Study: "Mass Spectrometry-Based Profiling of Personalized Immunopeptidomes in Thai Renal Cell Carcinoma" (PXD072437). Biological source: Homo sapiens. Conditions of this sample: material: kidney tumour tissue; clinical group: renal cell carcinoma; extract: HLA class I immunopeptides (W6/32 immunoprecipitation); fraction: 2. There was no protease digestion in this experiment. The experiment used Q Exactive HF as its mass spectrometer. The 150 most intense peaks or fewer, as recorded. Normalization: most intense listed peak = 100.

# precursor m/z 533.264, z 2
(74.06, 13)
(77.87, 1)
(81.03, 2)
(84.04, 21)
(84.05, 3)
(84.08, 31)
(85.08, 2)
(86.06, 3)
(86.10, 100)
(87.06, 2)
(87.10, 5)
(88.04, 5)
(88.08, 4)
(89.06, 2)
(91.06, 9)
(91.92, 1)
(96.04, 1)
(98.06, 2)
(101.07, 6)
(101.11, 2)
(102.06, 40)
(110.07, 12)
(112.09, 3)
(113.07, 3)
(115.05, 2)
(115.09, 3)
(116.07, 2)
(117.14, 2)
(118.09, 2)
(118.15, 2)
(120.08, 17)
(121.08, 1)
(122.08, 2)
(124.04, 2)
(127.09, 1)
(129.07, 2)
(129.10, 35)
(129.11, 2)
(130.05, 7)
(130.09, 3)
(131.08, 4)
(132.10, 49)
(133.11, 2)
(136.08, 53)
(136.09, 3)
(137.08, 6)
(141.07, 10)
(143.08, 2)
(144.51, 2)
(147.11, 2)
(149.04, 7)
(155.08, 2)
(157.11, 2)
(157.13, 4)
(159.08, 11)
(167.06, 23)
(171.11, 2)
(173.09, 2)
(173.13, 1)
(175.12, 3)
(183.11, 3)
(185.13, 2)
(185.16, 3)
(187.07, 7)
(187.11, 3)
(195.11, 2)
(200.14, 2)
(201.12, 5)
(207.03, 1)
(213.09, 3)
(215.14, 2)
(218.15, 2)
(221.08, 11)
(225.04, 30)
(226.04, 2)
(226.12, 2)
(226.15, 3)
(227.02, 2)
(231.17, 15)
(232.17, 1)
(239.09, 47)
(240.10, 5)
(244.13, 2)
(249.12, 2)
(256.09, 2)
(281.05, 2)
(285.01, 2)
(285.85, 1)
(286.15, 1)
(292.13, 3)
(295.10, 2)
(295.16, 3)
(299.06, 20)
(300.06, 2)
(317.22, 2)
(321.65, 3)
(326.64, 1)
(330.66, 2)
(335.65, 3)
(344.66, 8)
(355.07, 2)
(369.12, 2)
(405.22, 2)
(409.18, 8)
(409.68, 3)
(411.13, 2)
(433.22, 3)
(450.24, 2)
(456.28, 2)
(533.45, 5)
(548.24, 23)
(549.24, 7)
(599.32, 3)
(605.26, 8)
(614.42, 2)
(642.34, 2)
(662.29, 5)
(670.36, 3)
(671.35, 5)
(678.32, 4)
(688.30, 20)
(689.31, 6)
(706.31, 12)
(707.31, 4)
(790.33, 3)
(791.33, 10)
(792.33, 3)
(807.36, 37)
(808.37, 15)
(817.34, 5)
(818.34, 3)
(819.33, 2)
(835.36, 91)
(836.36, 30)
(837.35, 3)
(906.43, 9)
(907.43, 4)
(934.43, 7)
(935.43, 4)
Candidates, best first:
1. REFDGTEVL (prob. 99%)
Mods: none; Calculated monoisotopic mass: 1064.5138 Da
Fragment ions:
immonium T	74.06
immonium E-H2O	84.04
immonium L/I	86.10
immonium L/I iso1	87.10
immonium D	88.04
immonium E	102.06
immonium R-NH3	112.09
immonium F	120.08
immonium F iso1	121.08
a1	129.11
y1	132.10
y1 iso1	133.11
y2	231.17
y2 iso1	232.17
b2	286.15
b6-H2O 2+	344.66
a3	405.22
b7-H2O 2+	409.18
b7-H2O 2+ iso1	409.68
b3	433.22
b4	548.24
b4 iso1	549.24
b5	605.26
a6	678.32
b6-H2O	688.30
b6-H2O iso1	689.31
b6	706.31
b6 iso1	707.31
a7	807.36
a7 iso1	808.37
b7-H2O	817.34
b7-H2O iso1	818.34
b7	835.36
b7 iso1	836.36
a8	906.43
a8 iso1	907.43
b8	934.43
b8 iso1	935.43